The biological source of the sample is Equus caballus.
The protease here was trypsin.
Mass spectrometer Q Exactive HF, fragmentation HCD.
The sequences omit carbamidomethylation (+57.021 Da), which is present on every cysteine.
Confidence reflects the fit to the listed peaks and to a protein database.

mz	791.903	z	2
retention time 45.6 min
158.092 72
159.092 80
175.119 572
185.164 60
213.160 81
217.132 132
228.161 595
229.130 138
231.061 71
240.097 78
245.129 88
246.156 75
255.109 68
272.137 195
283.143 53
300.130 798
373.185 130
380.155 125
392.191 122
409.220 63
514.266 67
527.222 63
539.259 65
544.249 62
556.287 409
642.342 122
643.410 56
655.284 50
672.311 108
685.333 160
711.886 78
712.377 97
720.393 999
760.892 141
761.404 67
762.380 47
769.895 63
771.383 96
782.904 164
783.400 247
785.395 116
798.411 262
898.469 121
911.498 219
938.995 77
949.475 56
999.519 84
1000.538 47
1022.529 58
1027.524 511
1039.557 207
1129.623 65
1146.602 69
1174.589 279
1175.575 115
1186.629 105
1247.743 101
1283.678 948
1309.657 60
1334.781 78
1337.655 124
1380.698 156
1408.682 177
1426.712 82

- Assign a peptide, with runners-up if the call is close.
  [Formyl]-DRPFQLLEFYAR
Conf.: good

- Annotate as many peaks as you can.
  y1	175.119
y2	246.156
y3	409.220
y4	556.287
y5	685.333
y6	798.411
y7	911.498
y8	1039.557
y9	1186.629
y10	1283.678
y10++	642.342
y11++	720.393
b2	300.130
b4	544.249
b5	672.311
b6	785.395
b7	898.469
b8	1027.524
b8++	514.266
b9	1174.589
b10	1337.655
b11	1408.682
y1-NH3	158.092
y2-NH3	229.130
y3-NH3	392.191
y4-NH3	539.259
y8-NH3	1022.529
y11-NH3++	711.886
b3-NH3	380.155
b4-NH3	527.222
b5-NH3	655.284
a2	272.137
a8	999.519
a10	1309.657
a11	1380.698
p-H2O++	782.904
PF-CO internal	217.132
PF internal	245.129
PFQ internal	373.185
p-H2O++ iso1	783.400

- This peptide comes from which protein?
  Lipocalin/cytosolic fatty-acid binding domain-containing protein (LOC100053601, A0A5F5PQP7), residues 178 to 189 (not unique: other genes encoding it, 1).

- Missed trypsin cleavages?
  The peptide contains none.

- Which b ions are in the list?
  b2, b4, b5, b6, b7, b8, b9, b10 and b11.